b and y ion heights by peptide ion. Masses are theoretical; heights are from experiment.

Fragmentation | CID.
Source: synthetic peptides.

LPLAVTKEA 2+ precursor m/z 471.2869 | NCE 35
211.1441 20 b2
219.0975 4 y2
324.2282 13 b3
347.1925 7 y3
366.2185 11 y7++
395.2653 16 b4
414.7449 100 y8++
426.7631 95 b8++
448.2402 29 y4
494.3337 13 b5
547.3086 29 y5
595.3813 5 b6
618.3457 36 y6
723.4763 9 b7
731.4298 31 y7
828.4825 7 y8
852.5189 4 b8

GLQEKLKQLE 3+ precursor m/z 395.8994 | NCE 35
148.0604 9 y1
171.1128 19 b2
261.1445 2 y2
278.6581 2 b5++
299.1714 4 b3
315.6947 2 y5++
335.2001 4 b6++
428.2140 2 b4
444.2635 20 y7++
463.2769 3 b8++
508.2928 100 y8++
517.2980 3 y4
519.8190 65 b9++
630.3821 2 y5
669.3930 2 b6

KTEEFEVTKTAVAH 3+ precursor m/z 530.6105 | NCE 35
156.0768 10 y1
227.1139 9 y2
230.1499 5 b2
249.6372 1 y5++
313.6847 5 y6++
326.1823 5 y3
359.1925 1 b3
364.2085 9 y7++
397.2194 7 y4
413.7427 24 y8++
478.2640 2 y9++
482.7347 2 b8++
488.2351 5 b4
498.2671 34 y5
551.7982 10 y10++
597.3060 4 b10++
616.3195 18 y11++
626.3621 13 y6
632.8246 5 b11++
635.3035 5 b5
680.8408 27 y12++
682.3588 6 b12++
717.8774 32 b13++
727.4097 23 y7
731.3646 100 y13++
764.3461 16 b6
826.4781 6 y8
863.4146 16 b7
955.5208 4 y9
964.4622 16 b8
1092.5571 2 b9
1102.5891 2 y10

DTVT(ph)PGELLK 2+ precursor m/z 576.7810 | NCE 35
217.0819 17 b2
260.1969 10 y2
280.1761 2 y5++
316.1503 10 b3
373.2809 20 y3
419.2095 8 y7++
468.7437 82 y8++
497.1643 25 b4
502.3235 8 y4
519.2676 39 y9++
559.3450 43 y5
594.2171 6 b5
651.2385 3 b6
656.3978 100 y6
780.2811 5 b7
837.4117 82 y7
893.3652 4 b8
936.4802 36 y8
1006.4493 9 b9

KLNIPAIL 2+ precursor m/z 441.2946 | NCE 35
132.1019 12 y1
245.1860 6 y2
319.2052 1 b6++
356.2292 2 b3
375.7473 33 b7++
413.2758 44 y4
469.3133 51 b4
526.3599 2 y5
637.4032 25 b6
750.4872 100 b7

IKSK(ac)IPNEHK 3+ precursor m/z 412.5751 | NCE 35
147.1128 2 y1
242.1863 7 b2
250.1656 7 b4++
284.1717 11 y2
306.7076 15 b5++
312.6586 49 y5++
355.2340 2 b6++
369.2007 3 y6++
454.2534 3 y7++
476.7767 2 b8++
497.7694 100 y8++
499.3239 37 b4
527.2573 8 y4
545.3062 7 b9++
561.8170 25 y9++
612.4079 22 b5
624.3100 76 y5
737.3940 5 y6

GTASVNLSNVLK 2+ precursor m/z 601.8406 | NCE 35
260.1969 21 y2
317.1456 7 b4
359.2653 11 y3
416.2140 18 b5
443.7715 7 y8++
473.3082 36 y4
487.2875 11 y9++
522.8060 39 y10++
530.2569 14 b6
560.3402 61 y5
573.3299 11 y11++
643.3409 14 b7
673.4243 25 y6
730.3730 7 b8
787.4672 100 y7
844.4159 7 b9
886.5356 18 y8
943.4843 14 b10
973.5677 18 y9
1044.6047 7 y10
1056.5684 25 b11

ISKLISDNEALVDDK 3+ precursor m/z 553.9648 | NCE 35
201.1234 6 b2
262.1397 20 y2
295.1632 10 y5++
329.2183 6 b3
330.6818 7 y6++
377.1667 38 y3
379.2263 8 b7++
395.2031 3 y7++
436.2478 8 b8++
442.3024 10 b4
452.2245 17 y8++
476.2351 96 y4
500.7691 75 b9++
509.7380 8 y9++
536.2877 83 b10++
589.3192 100 y5
592.8297 35 b11++
609.7961 7 y11++
642.4185 14 b6
660.3563 100 y6
666.3381 5 y12++
699.8774 26 b13++
730.3856 45 y13++
757.4454 17 b7
773.9016 61 y14++
789.3989 13 y7
871.4883 7 b8
903.4418 8 y8
1000.5309 7 b9
1018.4688 1 y9
1071.5681 16 b10
1105.5007 2 y10
1184.6521 1 b11

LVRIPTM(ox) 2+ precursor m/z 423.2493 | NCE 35
166.0532 25 y1
213.1598 21 b2
267.1009 7 y2
290.2025 2 b5++
340.7263 3 b6++
364.1537 53 y3
366.7073 7 y6++
369.2609 20 b3
477.2378 14 y4
482.3449 61 b4
579.3977 8 b5
633.3389 100 y5
680.4454 50 b6
732.4073 11 y6

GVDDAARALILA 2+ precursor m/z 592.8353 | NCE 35
203.1390 9 y2
316.2231 8 y3
435.2274 5 b9++
457.2769 1 y9++
458.1881 1 b5
491.7694 45 b10++
500.3443 1 y5
529.2253 2 b6
548.3115 100 b11++
564.3246 2 y11++
656.4454 2 y6
685.3264 3 b7
727.4825 2 y7
756.3635 2 b8
869.4476 29 b9
982.5316 51 b10